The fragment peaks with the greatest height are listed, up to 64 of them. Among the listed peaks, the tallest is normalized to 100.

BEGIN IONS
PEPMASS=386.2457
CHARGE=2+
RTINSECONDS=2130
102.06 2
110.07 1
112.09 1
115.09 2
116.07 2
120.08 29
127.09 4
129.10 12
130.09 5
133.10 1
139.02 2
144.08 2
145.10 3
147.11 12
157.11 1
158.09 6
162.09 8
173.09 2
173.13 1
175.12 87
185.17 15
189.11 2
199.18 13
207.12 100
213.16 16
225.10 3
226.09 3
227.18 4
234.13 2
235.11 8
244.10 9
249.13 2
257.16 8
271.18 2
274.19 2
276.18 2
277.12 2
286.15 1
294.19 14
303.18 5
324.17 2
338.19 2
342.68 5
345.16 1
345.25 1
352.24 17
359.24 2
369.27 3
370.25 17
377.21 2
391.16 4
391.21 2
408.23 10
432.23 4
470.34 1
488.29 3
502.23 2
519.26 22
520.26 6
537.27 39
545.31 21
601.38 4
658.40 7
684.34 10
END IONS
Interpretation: IIADAIR
Reliability: 80%
Competing matches: another sequence or form (prob. 20%)
Interpreted peaks: 112.09 imm. R-17 | 157.11 y1-18 | 158.09 y1-17 | 175.12 y1 | 199.18 a2 | 227.18 b2 | 271.18 y2-17 | 359.24 y3 | 545.31 y5 | 658.40 y6

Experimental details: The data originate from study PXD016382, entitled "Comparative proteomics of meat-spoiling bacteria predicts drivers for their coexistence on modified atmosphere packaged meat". Recorded for this sample: material: bacterial cells; medium: meat simulation medium; time: exponential growth phase. Digestion enzyme: trypsin. The mass spectrometer used was Q Exactive HF-X, with HCD as the fragmentation method.